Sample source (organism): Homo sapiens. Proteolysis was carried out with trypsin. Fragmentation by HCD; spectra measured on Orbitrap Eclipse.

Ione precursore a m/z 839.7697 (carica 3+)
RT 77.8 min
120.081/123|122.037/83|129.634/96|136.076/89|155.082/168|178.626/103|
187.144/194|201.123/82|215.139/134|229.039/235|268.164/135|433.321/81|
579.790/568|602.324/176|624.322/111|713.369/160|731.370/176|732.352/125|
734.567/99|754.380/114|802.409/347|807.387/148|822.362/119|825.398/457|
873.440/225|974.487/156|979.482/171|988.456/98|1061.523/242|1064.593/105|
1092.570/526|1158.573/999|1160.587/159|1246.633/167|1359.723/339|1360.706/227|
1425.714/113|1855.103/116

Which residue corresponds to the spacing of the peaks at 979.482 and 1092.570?
A residue mass of 113.084, that of leucine or isoleucine (L/I), matches the observed gap of 113.088.

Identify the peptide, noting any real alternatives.
TLSVSEHAPGLPGLPSTAAEVEAQR - very high, 99%

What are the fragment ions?
155.082 = internal PG, 187.144 = a2, 201.123 = internal LS, 215.139 = b2, 268.164 = internal PGL, 579.790 = y11^2+, 602.324 = y5, 713.369 = y14^2+, 731.370 = y6, 754.380 = b7, 802.409 = y7, 807.387 = b8-H2O, 825.398 = b8, 873.440 = y8, 974.487 = y9, 979.482 = b10, 1061.523 = y10, 1092.570 = b11, 1158.573 = y11, 1246.633 = b13, 1359.723 = b14, 1425.714 = y14

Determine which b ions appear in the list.
b2, b7, b8, b10, b11, b13 and b14.

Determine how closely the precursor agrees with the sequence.
The error is +0.1 ppm, given a calculated m/z of 839.7696.